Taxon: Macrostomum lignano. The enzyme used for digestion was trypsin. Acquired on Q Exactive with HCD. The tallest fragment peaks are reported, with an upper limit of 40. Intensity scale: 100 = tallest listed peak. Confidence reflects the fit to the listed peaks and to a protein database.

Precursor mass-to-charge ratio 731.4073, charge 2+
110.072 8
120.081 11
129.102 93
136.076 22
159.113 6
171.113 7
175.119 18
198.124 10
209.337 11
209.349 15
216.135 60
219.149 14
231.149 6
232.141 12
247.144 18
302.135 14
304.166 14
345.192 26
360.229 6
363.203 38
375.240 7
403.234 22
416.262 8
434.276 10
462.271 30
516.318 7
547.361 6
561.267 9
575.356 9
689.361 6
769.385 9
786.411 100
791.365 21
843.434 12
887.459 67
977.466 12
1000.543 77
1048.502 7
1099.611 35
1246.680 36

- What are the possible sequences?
  SKFVITPGSEQIR [almost certain, 99%]

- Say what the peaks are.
    175.12 y1
  416.26 y3
  689.36 y6
  786.41 y7
  887.46 y8
  1000.54 y9
  1099.61 y10
  1246.68 y11
  216.14 b2
  363.20 b3
  462.27 b4
  575.36 b5
  769.39 y7-NH3
  198.12 b2-H2O
  345.19 b3-H2O
  434.28 a4
  547.36 a5
  219.15 int. FV-CO
  247.14 int. FV
  360.23 int. FVI
  375.24 int. KFV
  120.08 imm F
Probable co-eluting peptide: SVDLASVGTASGADGR/2 at m/z 731.86, with y2 232.14, b3 302.14, y9 791.37, y11 977.47, y12 1048.50